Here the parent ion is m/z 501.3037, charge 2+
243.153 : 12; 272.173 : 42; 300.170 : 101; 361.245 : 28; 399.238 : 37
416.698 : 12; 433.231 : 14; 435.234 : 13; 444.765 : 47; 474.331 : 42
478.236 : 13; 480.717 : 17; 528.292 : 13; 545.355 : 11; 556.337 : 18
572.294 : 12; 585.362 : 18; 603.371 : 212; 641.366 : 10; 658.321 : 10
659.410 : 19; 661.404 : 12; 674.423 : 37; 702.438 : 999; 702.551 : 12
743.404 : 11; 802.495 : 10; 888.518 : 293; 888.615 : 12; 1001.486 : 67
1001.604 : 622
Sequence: IWVELK[+86.0368]K
Estimated probability: 85%
Modifications: hydroxyisobutyrylation on K6
Formula: C49H80N10O12
Explained intensity: 89%
Cleavages seen: 5 of 6
Protein: CCA tRNA nucleotidyltransferase 1, mitochondrial (Trnt1, Q8K1J6)
Protein positions: 238-244
Precursor neutral mass: 1000.593 Da
Residues the ladder does not order: K6-K7
Peaks accounted for: {"272.173": "a2", "300.170": "b2", "361.245": "y2", "399.238": "b3", "444.765": "y6^2", "474.331": "y3", "556.337": "int VELK[+86.0368]", "585.362": "y4-18", "603.371": "y4", "641.366": "b5", "702.438": "y5", "888.518": "y6", "1001.604": "prec"}

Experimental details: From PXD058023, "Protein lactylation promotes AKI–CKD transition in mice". Organism: Mus musculus. The sample: material: kidney. Digestion of the proteins employed trypsin. Acquisition instrument: timsTOF Pro. Where isotope peaks gave a fragment's charge, it was converted to its singly charged m/z.